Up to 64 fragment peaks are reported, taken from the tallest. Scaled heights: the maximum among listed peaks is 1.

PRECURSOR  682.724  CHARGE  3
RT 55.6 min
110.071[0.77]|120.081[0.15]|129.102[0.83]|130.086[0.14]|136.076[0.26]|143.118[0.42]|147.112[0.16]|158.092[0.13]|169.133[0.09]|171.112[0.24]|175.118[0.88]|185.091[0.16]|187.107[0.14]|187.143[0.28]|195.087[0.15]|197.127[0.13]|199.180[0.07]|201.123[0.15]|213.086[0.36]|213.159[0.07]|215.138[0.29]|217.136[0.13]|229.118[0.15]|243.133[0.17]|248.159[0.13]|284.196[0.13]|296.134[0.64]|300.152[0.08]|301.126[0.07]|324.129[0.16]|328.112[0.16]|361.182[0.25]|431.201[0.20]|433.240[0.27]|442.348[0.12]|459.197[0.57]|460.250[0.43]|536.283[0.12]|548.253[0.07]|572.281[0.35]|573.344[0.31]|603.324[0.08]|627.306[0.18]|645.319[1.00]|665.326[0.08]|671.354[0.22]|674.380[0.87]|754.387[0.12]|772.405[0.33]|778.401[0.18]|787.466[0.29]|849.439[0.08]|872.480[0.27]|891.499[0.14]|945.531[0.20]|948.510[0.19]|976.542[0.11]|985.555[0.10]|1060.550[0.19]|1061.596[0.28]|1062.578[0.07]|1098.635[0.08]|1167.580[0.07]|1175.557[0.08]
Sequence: GLIELGHEVLIVKPDANTK
Match confidence: 99%
Other contenders: none found
PTMs: none
Explained intensity: 36%
Cleavages seen: 10 of 18
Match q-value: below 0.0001
Protein: Glycosyltransferase subfamily 4-like N-terminal domain-containing protein (HMPREF9195_00922, A0AA87TF48)
Location: 27-45
Neutral mass: 2045.150 Da
Order taken from the database: G1-L2, E4-E8, V12-K13, P14-D15, A16-N17
Ion assignments:
147.112 → y_1
248.159 → y_2
433.240 → y_4
645.319 → y_6
872.480 → y_8
985.555 → y_9
1098.635 → y_10
171.112 → b_2
284.196 → b_3
849.439 → b_8
948.510 → b_9
1061.596 → b_10
129.102 → y_1-H2O
130.086 → y_1-NH3
627.306 → y_6-H2O
891.499 → b_17-NH3 2+
143.118 → a_2
300.152 → int. ELG
324.129 → int. GHE
110.071 → immonium H

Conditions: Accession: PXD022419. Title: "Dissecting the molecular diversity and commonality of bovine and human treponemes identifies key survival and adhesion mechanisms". Conditions of this sample: material: cell pellet. The peptides result from digestion with trypsin. The instrument was Q Exactive.